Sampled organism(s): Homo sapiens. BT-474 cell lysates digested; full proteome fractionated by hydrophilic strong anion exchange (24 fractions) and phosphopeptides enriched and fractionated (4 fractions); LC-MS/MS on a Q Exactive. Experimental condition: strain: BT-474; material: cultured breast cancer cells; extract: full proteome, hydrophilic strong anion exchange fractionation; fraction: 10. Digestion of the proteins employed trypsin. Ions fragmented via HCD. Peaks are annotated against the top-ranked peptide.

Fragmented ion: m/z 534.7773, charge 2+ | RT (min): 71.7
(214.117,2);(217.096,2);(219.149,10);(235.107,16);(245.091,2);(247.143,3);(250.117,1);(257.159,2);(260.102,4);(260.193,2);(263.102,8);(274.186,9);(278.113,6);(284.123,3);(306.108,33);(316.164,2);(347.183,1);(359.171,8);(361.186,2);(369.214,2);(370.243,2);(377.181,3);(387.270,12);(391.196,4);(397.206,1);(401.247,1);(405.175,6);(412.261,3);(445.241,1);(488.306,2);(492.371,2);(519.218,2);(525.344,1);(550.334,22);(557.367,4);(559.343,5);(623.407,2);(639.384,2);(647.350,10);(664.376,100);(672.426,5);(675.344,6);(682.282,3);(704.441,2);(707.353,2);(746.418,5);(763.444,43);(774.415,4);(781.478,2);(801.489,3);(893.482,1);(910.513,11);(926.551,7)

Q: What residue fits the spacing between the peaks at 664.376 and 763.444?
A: The gap comes to 99.068. The residue that fits is valine (V), residue mass 99.068.

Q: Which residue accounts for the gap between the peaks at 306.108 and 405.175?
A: The separation is 99.067, consistent with valine (V) at residue mass 99.068.

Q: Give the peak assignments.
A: 214.117: internal-VN, 219.149: internal-FV-CO, 247.143: internal-FV, 257.159: y2-NH3+, 274.186: y2+, 278.113: a2+, 306.108: b2+, 361.186: internal-FVN, 370.243: y3-NH3+, 377.181: a3+, 387.270: y3+, 391.196: internal-NYL, 405.175: b3+, 519.218: b4+, 550.334: y4+, 647.350: y5-NH3+, 664.376: y5+, 682.282: b5+, 746.418: y6-NH3+, 763.444: y6+, 893.482: y7-NH3+, 910.513: y7+

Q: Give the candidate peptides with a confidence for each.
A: [Carbamyl]-DFVNYLVR (confidence 99%)

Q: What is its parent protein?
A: ATP-dependent RNA helicase A (DHX9, Q08211), residues 64 to 71.